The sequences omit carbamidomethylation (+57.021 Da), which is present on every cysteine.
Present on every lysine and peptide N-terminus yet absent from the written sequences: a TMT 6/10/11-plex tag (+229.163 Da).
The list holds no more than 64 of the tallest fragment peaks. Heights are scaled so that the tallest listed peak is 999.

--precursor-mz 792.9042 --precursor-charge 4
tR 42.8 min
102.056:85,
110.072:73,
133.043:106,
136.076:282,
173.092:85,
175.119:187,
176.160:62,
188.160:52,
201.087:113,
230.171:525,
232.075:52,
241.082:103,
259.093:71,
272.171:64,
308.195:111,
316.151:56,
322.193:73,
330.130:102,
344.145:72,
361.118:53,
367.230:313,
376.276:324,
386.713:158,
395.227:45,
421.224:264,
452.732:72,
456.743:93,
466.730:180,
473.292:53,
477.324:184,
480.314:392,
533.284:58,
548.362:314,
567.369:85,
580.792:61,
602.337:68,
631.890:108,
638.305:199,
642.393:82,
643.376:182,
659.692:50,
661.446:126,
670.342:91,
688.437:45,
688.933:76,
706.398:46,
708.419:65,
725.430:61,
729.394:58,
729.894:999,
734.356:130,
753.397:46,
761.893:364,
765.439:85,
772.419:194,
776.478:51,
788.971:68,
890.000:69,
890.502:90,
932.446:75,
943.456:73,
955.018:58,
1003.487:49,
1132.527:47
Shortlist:
#1 HLYECAEEESDNSLEKDIATK 99%
Calculated mass: 3167.5901 Da; Intensity explained: 52%; Species: Mus musculus; Stretches of unproven order: S10-D11, N12-S13
Annotated peaks:
m/z 230.17: cleaved tag
m/z 480.31: b2
m/z 376.28: y1
m/z 548.36: y3
m/z 367.23: b1
m/z 136.08: Imm-Y
m/z 772.42: b4
m/z 477.32: y2
m/z 643.38: b3
m/z 466.73: b5++
m/z 386.71: b4++
m/z 661.45: y4
m/z 631.89: y7++
m/z 133.04: Imm-C(cam)
m/z 330.13: AEE internal
m/z 890.50: y12++ 13C
m/z 567.37: y6++
m/z 102.06: Imm-E
m/z 688.93: y8++ 13C
m/z 932.45: b5
m/z 322.19: b3++
m/z 110.07: Imm-H
m/z 890.00: y12++
m/z 602.34: EKD internal
m/z 788.97: y10++
m/z 361.12: ECA internal
m/z 776.48: y5
m/z 1003.49: b6
m/z 1132.53: b7
m/z 688.44: y8++

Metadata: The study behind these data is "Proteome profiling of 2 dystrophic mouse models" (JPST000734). Species of origin: Mus musculus. The sample: strain: C57BL/6 background; material: tibialis anterior muscle; health: mixed: healthy and Duchenne muscular dystrophy models; time: 16 weeks of age; multiplexed genotypes: wild type, mdx, mdx52 (3 mice each); fraction: IEF fraction 37. Digestion of the proteins employed trypsin. Fragmentation: HCD; instrument: Q Exactive.